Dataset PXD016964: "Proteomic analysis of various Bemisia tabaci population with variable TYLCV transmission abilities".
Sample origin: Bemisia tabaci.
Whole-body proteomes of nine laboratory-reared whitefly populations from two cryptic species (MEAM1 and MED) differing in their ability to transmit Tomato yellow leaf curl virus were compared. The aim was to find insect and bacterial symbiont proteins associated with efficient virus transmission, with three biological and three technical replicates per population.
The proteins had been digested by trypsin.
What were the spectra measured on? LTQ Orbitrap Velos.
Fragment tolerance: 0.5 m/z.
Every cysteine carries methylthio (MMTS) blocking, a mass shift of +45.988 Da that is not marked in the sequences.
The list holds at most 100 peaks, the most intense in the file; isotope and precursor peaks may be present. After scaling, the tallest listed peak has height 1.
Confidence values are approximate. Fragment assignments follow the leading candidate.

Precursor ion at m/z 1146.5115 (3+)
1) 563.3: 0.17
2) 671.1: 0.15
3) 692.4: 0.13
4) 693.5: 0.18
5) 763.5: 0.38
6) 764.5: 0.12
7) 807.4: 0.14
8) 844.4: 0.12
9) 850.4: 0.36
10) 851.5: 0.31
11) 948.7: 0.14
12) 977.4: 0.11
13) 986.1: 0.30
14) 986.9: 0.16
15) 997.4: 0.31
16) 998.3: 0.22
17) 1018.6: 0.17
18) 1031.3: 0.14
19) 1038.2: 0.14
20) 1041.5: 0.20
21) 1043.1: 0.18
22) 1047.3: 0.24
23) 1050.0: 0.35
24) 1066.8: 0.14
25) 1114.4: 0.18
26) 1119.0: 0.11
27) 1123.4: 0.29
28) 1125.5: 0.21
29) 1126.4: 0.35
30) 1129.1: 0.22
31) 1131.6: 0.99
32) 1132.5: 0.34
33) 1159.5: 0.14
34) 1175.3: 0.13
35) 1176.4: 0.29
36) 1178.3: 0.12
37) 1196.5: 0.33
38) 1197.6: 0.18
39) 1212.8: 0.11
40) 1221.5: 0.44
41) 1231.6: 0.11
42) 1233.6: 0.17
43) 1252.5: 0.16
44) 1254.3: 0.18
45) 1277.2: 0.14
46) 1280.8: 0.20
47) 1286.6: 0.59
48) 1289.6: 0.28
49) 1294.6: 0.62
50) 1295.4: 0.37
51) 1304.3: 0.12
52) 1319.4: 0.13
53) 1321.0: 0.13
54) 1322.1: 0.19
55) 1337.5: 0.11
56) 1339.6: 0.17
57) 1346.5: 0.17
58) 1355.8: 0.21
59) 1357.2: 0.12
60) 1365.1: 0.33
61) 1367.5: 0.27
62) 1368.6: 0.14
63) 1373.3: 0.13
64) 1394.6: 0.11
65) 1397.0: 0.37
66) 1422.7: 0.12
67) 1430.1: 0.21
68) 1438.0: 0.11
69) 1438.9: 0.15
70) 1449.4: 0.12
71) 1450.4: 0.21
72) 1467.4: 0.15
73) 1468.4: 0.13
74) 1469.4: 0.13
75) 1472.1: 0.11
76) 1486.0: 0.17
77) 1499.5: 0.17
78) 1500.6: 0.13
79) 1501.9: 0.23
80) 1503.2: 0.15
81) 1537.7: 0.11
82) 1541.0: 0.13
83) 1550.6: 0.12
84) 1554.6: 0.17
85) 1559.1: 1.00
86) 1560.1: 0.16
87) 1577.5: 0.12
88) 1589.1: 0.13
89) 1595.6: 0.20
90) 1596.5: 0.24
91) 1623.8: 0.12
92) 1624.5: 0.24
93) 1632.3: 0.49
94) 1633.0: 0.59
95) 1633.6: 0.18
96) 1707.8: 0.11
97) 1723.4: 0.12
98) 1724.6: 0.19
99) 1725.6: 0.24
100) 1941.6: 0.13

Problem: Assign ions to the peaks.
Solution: 563.3 is y(4); 692.4 is y(5) +E; 763.5 is y(6) +A; 850.4 is y(7) +S; 997.4 is y(8) +F; 1125.5 is y(9) +Q; 1367.5 is y(11) +NQ; 986.1 is y(16)²⁺; 1050.0 is y(17)²⁺ +Q; 1131.6 is y(18)²⁺ +Y; 1196.5 is y(19)²⁺ +E; 1397.0 is y(23)²⁺; 1047.3 is b(9); 1176.4 is b(10) +E; 1339.6 is b(11) +Y; 1467.4 is b(12) +Q; 1595.6 is b(13) +Q; 1294.6 is b(21)²⁺; 1438.0 is b(24)²⁺ +SAE; 1559.1 is b(26)²⁺ +QI; 1632.3 is b(27)²⁺ +F; 844.4 is b(7)-NH3; 1159.5 is b(10)-NH3; 764.5 is y(6)+i; 998.3 is y(8)+i; 1368.6 is y(11)+i; 1468.4 is b(12)+i; 1596.5 is b(13)+i

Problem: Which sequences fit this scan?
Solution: IQEQFTNGEEYQQQSEMNQQFSAEQIFR, probability 99%

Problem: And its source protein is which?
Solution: Vitellogenin (V9HZ14), residues 1069 to 1096 (shared; other genes: 4).

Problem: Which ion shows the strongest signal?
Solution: The identity of the m/z 1559.1 peak is b(26)²⁺: the first 26 residues (IQEQFTNGEEYQQQSEMNQQFSAEQI), charge 2+.

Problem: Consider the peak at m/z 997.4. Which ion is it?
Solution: m/z 997.4: y(8), the last 8 residues (FSAEQIFR), charge 1+.

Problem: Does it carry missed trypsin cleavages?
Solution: None present.